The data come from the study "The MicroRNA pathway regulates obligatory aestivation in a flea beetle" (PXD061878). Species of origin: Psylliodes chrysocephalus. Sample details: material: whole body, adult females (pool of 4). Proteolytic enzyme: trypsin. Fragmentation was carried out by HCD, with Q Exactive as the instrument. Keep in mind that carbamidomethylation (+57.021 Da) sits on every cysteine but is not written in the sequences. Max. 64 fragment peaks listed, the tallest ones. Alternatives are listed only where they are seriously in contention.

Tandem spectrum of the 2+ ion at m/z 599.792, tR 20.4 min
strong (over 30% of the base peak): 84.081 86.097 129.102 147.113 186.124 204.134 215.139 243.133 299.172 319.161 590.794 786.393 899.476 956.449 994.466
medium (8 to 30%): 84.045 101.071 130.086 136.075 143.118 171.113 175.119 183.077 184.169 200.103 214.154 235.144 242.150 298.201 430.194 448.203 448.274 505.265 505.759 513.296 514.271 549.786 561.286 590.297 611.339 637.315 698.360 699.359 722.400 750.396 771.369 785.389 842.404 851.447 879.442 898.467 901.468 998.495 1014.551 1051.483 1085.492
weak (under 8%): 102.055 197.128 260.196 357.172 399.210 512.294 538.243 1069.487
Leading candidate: IENACYSTIK (near certain, 99%)
Modified residues: only the fixed ones
Intensity explained: 36%
Bonds covered: 8 of 9
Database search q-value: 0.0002
Species: Psylliodes chrysocephalus
Peak identities:
84.045: E-H2O immonium
84.081: K-NH3 immonium
86.097: L/I immonium
102.055: E immonium
129.102: y1-H2O+
130.086: y1-NH3+
136.075: Y immonium
147.113: y1+
215.139: a2+
243.133: b2+
260.196: y2+
357.172: b3+
448.274: y4+
611.339: y5+
771.369: y6+
842.404: y7+
956.449: y8+
1085.492: y9+
Likely also present: VAQLSADLSHR, 2+, precursor 598.82. Ions: b2+ 171.113, y1+ 175.119, b3+ 299.172, y3+ 399.210, y4+ 512.294, y6+ 698.360, y7+ 785.389, y8+ 898.467